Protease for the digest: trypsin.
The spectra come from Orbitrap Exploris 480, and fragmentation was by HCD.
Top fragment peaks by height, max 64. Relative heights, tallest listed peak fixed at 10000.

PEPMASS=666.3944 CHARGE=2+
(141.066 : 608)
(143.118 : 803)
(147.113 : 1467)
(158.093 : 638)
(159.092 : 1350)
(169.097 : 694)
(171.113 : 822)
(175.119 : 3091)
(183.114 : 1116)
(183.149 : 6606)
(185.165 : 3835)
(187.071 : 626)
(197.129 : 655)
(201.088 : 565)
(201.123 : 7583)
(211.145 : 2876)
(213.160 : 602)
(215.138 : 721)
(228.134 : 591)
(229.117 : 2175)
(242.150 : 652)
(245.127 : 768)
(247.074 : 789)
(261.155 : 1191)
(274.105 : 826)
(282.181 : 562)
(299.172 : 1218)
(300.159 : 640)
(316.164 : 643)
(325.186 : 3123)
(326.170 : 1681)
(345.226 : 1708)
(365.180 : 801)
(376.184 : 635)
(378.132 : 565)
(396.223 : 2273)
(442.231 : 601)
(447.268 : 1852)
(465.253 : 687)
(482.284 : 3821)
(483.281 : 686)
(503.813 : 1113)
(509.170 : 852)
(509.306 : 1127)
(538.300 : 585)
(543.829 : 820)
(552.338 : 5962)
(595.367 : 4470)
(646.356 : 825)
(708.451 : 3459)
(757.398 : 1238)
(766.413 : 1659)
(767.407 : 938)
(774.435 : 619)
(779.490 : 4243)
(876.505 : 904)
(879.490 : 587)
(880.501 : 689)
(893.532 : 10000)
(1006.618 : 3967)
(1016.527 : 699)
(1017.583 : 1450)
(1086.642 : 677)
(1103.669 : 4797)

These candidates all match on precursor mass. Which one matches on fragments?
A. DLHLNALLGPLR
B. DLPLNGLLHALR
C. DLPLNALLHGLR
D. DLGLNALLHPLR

It is C, DLPLNALLHGLR. b and y ions with a match: 4 for A, 10 for B, 14 for C and 4 for D.

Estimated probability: 99%
Fragment annotation: 893.532 [y8+]; 201.123 [a2+]; 183.149 [int LP-CO]; 552.338 [y10++]; 1103.669 [y10+]; 595.367 [y5+]; 779.490 [y7+]; 1006.618 [y9+]; 482.284 [y4+]; 708.451 [y6+]; 325.186 [int PLN]; 175.119 [y1+]; 211.145 [int LP]; 396.223 [int PLNA]; 229.117 [b2+]; 447.268 [y8++]; 345.226 [y3+]; 326.170 [b3+]; 299.172 [int LNA]; 509.306 [int PLNAL]; 503.813 [y9++]; 876.505 [y8-NH3+]; 171.113 [int GL]; 543.829 [y10-NH3++]; 143.118 [int GL-CO]; 465.253 [y4-NH3+]; 1086.642 [y10-NH3+]; 158.093 [y1-NH3+]; 228.134 [int LN]